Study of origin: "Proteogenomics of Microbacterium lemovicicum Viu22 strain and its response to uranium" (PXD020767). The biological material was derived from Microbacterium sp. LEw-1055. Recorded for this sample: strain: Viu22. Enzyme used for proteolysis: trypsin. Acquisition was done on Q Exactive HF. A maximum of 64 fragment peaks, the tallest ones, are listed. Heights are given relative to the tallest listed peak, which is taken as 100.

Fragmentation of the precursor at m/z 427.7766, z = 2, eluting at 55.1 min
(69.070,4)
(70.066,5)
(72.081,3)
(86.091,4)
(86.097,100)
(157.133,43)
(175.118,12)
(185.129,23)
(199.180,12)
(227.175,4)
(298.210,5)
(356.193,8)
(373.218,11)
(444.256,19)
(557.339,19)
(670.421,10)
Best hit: ALILAPTR
Reliability: very likely
Runners-up: AIILAPTR - long shot
The I/L forms fit the peaks equally well.
Modifications: none
Calculated monoisotopic mass: 853.5385 Da
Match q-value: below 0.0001
Precursor neutral mass: 853.539 Da
Peak identities under the best match:
(69.070,4) = unassigned
(70.066,5) = imm. P
(72.081,3) = unassigned
(86.091,4) = unassigned
(86.097,100) = imm. L/I
(157.133,43) = a2
(175.118,12) = y1
(185.129,23) = b2
(199.180,12) = internal LI-CO
(227.175,4) = internal LI
(298.210,5) = b3
(356.193,8) = y3-NH3
(373.218,11) = y3
(444.256,19) = y4
(557.339,19) = y5
(670.421,10) = y6